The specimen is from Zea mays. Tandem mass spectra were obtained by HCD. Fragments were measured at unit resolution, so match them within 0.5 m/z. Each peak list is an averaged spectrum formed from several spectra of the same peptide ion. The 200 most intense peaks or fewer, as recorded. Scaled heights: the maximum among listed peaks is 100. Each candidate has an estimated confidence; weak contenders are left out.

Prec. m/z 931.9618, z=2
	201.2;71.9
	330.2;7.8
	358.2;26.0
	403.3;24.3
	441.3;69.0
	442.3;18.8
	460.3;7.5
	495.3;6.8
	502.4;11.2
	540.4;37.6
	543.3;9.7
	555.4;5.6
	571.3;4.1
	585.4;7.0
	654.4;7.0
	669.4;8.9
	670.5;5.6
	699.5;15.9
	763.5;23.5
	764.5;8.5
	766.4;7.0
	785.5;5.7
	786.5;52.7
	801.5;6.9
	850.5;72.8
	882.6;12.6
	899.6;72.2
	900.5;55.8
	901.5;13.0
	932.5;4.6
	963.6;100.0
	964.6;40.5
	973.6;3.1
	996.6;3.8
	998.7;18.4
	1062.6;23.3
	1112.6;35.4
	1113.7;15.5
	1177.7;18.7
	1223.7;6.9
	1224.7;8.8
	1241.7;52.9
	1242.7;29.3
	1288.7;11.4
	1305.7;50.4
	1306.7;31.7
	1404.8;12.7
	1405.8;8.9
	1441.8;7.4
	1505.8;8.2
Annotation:
403.3,y(3)
502.4,y(4)
763.5,y(6)
850.5,y(7)
963.6,y(8)
1062.6,y(9)
1305.7,y(11)
1404.8,y(12)
1505.8,y(13)
358.2,b(3)
801.5,b(7)
1288.7,y(11)-NH3
441.3,b(4)-H2O
540.4,b(5)-H2O
669.4,b(6)-H2O
882.6,b(8)-H2O
996.6,b(9)-NH3
201.2,a(2)
330.2,a(3)
442.3,b(4)-H2O 13C
764.5,y(6) 13C
964.6,y(8) 13C
1306.7,y(11) 13C
1405.8,y(12) 13C
Assignment: DLETVENVLSNM[Oxidation]VDIR [99%]
Modified residues: oxidation on M12
Matched intensity: 59%